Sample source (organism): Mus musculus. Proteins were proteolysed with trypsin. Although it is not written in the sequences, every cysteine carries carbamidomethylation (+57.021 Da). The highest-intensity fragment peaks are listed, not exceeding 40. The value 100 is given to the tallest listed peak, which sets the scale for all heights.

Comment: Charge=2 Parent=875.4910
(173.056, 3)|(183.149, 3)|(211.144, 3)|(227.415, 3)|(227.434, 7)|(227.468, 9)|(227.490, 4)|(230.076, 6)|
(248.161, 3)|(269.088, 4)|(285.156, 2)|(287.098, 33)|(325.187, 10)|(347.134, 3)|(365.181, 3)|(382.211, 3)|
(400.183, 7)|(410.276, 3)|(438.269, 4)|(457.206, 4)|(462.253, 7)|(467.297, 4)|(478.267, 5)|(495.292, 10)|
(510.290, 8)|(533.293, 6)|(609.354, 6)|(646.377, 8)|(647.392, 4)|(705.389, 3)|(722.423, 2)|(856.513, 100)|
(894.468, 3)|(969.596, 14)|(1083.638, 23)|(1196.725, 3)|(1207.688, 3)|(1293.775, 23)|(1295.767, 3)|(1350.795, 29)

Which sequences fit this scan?
[+43.0058]-EGGLGPLNIPLLADVTK 90%

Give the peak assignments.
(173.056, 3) b1|(183.149, 3) internal-PL-CO|(211.144, 3) internal-PL|(227.415, 3) ?|(227.434, 7) ?|(227.468, 9) ?|(227.490, 4) ?|(230.076, 6) b2|
(248.161, 3) y2|(269.088, 4) b3-H2O|(285.156, 2) internal-GGLG|(287.098, 33) b3|(325.187, 10) internal-PLN|(347.134, 3) ?|(365.181, 3) ?|(382.211, 3) internal-GPLN|
(400.183, 7) b4|(410.276, 3) ?|(438.269, 4) internal-PLNI|(457.206, 4) b5|(462.253, 7) y4|(467.297, 4) ?|(478.267, 5) ?|(495.292, 10) ?|
(510.290, 8) internal-PLLAD|(533.293, 6) y5|(609.354, 6) ?|(646.377, 8) y6|(647.392, 4) y12^2|(705.389, 3) ?|(722.423, 2) ?|(856.513, 100) y8|
(894.468, 3) b9|(969.596, 14) y9|(1083.638, 23) y10|(1196.725, 3) y11|(1207.688, 3) ?|(1293.775, 23) y12|(1295.767, 3) ?|(1350.795, 29) y13

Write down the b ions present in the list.
b1, b2, b3, b4, b5 and b9.

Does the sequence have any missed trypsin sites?
The peptide contains none.